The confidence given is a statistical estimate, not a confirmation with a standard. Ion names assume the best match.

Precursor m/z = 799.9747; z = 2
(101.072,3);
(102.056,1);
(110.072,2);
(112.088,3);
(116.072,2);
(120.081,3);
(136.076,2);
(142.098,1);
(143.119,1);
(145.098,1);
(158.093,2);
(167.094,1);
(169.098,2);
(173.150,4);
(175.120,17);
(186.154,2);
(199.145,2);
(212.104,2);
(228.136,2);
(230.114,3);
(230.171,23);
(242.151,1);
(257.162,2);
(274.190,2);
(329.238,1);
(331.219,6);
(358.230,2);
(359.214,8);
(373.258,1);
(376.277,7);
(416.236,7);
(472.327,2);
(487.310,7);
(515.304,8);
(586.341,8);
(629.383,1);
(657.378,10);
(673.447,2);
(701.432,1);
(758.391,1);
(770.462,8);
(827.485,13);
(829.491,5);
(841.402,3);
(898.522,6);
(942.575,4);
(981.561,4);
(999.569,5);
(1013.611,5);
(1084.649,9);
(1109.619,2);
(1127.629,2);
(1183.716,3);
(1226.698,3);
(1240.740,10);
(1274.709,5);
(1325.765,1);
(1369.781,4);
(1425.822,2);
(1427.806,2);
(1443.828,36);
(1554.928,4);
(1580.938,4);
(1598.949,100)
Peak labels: 175.120 is y1 | 274.190 is y2 | 373.258 is y3 | 472.327 is y4 | 701.432 is y6 | 829.491 is y8 | 942.575 is y9 | 1013.611 is y10 | 1084.649 is y11 | 1183.716 is y12 | 1240.740 is y13 | 359.214 is b1 | 416.236 is b2 | 515.304 is b3 | 586.341 is b4 | 657.378 is b5 | 770.462 is b6 | 827.485 is b7 | 898.522 is b8 | 999.569 is b9 | 1127.629 is b10 | 1226.698 is b11 | 1325.765 is b12 | 158.093 is y1-17 | 257.162 is y2-17 | 981.561 is b9-18 | 1109.619 is b10-18 | 331.219 is a1 | 487.310 is a3 | 629.383 is a5 | 1598.949 is p | 199.145 is int VV | 212.104 is int TQ-18 | 228.136 is int QV | 230.114 is int TQ | 242.151 is int VAA | 101.072 is Q immonium | 102.056 is E immonium | 112.088 is R-17 immonium | 230.171 is tag ion
Best candidate: (tmt)-EGVAALGATQVVVR - confident
Precursor error: -0.4 ppm | Explained intensity: 76% | Bond coverage: 13 of 13 | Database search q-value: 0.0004 | Protein: Negative regulator of sigma24 activity (rseB, Q0K8M7) | Protein's organism: Cupriavidus necator | Order taken from the database: none

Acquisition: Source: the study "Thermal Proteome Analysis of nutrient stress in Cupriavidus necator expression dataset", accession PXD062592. Sample organism: Cupriavidus necator H16. Conditions of this sample: strain: H16; material: cells. Digestion of the proteins employed trypsin. Analysis was carried out on Q Exactive. Fragments with a clear isotope pattern were recalculated as singly charged ions.